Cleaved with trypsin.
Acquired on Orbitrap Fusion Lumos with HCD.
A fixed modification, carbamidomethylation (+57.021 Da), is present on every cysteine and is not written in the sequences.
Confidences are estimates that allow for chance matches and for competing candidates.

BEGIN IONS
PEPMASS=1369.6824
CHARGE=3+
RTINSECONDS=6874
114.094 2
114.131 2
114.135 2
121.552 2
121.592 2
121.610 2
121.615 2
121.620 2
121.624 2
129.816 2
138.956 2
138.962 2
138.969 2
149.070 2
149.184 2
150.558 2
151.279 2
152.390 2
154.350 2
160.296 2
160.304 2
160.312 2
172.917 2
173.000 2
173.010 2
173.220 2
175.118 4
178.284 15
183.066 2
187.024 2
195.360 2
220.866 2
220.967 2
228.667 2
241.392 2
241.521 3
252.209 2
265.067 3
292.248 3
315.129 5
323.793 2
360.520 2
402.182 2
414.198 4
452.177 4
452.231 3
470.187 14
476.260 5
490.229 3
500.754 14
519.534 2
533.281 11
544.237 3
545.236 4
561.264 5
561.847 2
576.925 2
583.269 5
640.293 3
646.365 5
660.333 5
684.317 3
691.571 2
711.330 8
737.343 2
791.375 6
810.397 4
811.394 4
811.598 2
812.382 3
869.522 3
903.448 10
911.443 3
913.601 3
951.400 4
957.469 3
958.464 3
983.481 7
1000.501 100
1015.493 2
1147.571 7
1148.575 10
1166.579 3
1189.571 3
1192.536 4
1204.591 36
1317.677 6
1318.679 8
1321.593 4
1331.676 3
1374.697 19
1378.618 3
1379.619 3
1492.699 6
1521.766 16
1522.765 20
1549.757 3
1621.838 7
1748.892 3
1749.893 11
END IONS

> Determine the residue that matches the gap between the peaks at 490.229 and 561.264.
The residue mass of alanine (A) is 71.037, which matches the gap of 71.035.

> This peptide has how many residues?
Peptide length = 39 residues.

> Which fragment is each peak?
175.118 y1, 315.129 NEA internal, 402.182 CLQ internal, 414.198 VNEA internal, 452.231 y8^2, 470.187 PAEGD internal, 476.260 y4, 490.229 b4, 500.754 y9^2, 533.281 y5, 544.237 b5-NH3, 561.264 b5, 583.269 PAEGDI internal, 646.365 y6, 660.333 b6, 791.375 b7, 903.448 y8, 951.400 b8, 983.481 y9-NH3, 1000.501 y9, 1147.571 y10, 1148.575 y10 isotope, 1192.536 b10, 1204.591 y11, 1317.677 y12, 1318.679 y12 isotope, 1321.593 b11, 1374.697 y13, 1378.618 b12, 1379.619 b12 isotope, 1521.766 y14, 1522.765 y14 isotope, 1748.892 y17

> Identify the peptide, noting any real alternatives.
FVNEAVMCLQEGILATPAEGDIGAVFGLGFPPCLGGPFR
Confidence: 0.99

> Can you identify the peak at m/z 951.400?
m/z 951.400 represents b8, namely the first 8 residues (FVNEAVMC), charge 1+.

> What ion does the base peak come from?
m/z 1000.501 is due to y9, that is, the last 9 residues (PPCLGGPFR), charge 1+.

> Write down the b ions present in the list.
b4, b5, b6, b7, b8, b10, b11 and b12.

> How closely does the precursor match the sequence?
By calculation the m/z is 1369.6774, which means an error of +3.6 ppm.